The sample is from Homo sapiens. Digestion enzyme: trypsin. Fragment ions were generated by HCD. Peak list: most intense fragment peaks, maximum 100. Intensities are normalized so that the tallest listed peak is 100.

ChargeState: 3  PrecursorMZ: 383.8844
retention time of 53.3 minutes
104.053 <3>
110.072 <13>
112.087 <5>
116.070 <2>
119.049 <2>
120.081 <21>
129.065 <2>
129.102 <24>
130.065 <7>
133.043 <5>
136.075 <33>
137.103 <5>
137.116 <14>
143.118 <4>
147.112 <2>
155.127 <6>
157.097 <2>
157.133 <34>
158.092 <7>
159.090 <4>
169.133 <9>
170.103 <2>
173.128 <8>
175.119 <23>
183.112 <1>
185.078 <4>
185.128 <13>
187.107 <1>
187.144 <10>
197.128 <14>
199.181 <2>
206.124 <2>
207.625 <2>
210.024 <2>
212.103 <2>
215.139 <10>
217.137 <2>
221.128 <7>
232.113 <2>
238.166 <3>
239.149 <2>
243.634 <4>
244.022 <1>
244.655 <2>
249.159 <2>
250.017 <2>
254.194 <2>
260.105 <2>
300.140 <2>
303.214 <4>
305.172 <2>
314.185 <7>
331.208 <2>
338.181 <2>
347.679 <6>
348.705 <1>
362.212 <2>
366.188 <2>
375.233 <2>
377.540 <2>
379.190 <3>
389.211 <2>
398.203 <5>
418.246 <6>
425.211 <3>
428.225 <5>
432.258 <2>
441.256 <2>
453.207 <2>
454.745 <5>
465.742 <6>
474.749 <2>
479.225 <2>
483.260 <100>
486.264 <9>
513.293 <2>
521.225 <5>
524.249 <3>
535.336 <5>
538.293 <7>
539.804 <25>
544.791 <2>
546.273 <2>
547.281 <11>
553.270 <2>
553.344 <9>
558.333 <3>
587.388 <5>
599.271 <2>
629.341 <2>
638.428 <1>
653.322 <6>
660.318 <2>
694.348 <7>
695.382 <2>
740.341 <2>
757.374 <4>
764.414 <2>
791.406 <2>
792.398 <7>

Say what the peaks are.
112.09 [immonium R-NH3], 129.10 [internal-GV-CO], 136.08 [immonium Y], 157.10 [internal-GV], 157.13 [a2], 158.09 [y1-NH3], 175.12 [y1], 185.13 [b2], 249.16 [b5++], 338.18 [y2], 425.21 [y3], 428.23 [internal-GVRD], 454.75 [y7++], 474.75 [y8-NH3++], 483.26 [y8++], 538.29 [y4], 539.80 [y9++], 653.32 [y5], 791.41 [y6-H2O], 792.40 [y6-NH3]

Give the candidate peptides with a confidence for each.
{"ALGVRDLSYR": "99%"}

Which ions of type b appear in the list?
b2 and b5.

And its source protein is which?
DNA replication licensing factor MCM6 (MCM6, Q14566), residues 286 to 295.

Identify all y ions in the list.
y1, y2, y3, y4, y5, y7, y8 and y9.